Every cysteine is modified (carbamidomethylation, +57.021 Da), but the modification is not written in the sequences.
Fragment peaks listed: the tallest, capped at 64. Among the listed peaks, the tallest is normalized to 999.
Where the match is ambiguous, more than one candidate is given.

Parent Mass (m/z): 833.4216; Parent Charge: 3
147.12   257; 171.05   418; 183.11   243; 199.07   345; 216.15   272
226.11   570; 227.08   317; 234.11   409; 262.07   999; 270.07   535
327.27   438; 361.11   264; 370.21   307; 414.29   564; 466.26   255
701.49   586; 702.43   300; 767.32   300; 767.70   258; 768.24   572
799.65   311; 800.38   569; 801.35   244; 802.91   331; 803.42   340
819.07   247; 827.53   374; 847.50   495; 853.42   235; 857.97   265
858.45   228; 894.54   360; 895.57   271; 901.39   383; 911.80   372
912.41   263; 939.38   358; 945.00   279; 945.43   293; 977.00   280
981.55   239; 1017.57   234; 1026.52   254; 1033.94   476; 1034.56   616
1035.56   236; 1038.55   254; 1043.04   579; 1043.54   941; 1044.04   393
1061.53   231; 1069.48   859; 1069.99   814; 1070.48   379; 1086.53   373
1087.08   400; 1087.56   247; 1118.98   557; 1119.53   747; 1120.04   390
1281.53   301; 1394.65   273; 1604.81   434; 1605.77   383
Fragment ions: y19++ 1043.04 | y7 800.38 | b4 414.29 | b3 327.27 | y14 1604.81 | a2 171.05 | y2 234.11 | y14 isotope 1605.77 | y8 901.39 | precursor-H2O+++ 827.53 | y20++ 1086.53 | b9 894.54 | b2 199.07 | y14++ 802.91 | b15++ 799.65 | y11 1281.53 | y17++ 945.43 | y12 1394.65 | y2-H2O 216.15 | y15-H2O++ 857.97 | y21+++ 767.70 | y1 147.12 | y9 1038.55 | y7 isotope 801.35 | y3++ 183.11
Candidate peptides:
1. TPKSPVGVQPILNEHTFCAGMSK - 99%
Modifications: only the fixed ones
Formula: C109H176N30O33S2
Calculated monoisotopic mass: 2497.2458 Da
Protein: Haptoglobin (HP, P00738)
Taxon: Homo sapiens
Observed mass: 2497.243 Da

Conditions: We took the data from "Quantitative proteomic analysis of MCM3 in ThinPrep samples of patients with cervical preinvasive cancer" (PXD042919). The sample was obtained from Homo sapiens. Recorded for this sample: material: cervical cytology cells (ThinPrep liquid-based sample); method: Orbitrap Fusion, DDA. Cleavage enzyme: trypsin. Expect fragment mass errors of up to 0.5 m/z.